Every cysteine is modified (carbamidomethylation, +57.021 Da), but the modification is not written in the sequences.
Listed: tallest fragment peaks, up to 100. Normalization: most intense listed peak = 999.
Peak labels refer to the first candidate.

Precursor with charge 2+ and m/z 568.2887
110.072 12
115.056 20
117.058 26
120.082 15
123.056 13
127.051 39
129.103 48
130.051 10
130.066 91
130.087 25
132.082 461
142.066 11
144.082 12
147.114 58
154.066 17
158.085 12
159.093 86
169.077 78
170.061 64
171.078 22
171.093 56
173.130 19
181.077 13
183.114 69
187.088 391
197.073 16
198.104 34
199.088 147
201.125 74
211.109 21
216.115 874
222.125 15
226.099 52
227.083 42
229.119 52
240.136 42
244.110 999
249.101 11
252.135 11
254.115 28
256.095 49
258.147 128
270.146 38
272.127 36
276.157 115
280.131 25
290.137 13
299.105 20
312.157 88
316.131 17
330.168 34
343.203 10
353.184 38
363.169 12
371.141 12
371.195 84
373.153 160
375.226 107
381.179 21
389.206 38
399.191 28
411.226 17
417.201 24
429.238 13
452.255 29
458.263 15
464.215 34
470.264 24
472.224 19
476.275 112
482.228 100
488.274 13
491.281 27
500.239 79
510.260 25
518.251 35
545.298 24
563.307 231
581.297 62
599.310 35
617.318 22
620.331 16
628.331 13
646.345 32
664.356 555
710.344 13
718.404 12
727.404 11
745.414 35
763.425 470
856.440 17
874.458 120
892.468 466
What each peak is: y1 = 147.114, y2 = 276.157, y3 = 375.226, y4 = 476.275, y5 = 563.307, y6 = 664.356, y7 = 763.425, y8 = 892.468, b2 = 244.110, b3 = 373.153, b4 = 472.224, y1-H2O = 129.103, y1-NH3 = 130.087, y2-H2O = 258.147, y4-H2O = 458.263, y5-H2O = 545.298, y6-H2O = 646.345, y7-H2O = 745.414, y8-H2O = 874.458, b2-H2O = 226.099, a2 = 216.115, internal-VT-CO = 173.130, internal-VT-H2O = 183.114, internal-VT = 201.125, internal-EV-H2O = 211.109, internal-EV = 229.119, internal-TST-H2O = 272.127, internal-TST = 290.137, internal-EVT-H2O = 312.157, internal-WE = 316.131, internal-EVT = 330.168, internal-VTST = 389.206, internal-EVTS = 417.201, W immonium = 159.093
Peptide matches:
1. GWEVTSTVEK (high)
Mods: none | Elemental formula: C50H78N12O18 | Precursor mass error: +6.3 ppm | Matched intensity: 66% | Protein's organism: Homo sapiens | Precursor neutral mass: 1134.563 Da

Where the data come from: Species of origin: Homo sapiens. Digestion was done with trypsin. Peptide fragmentation: HCD.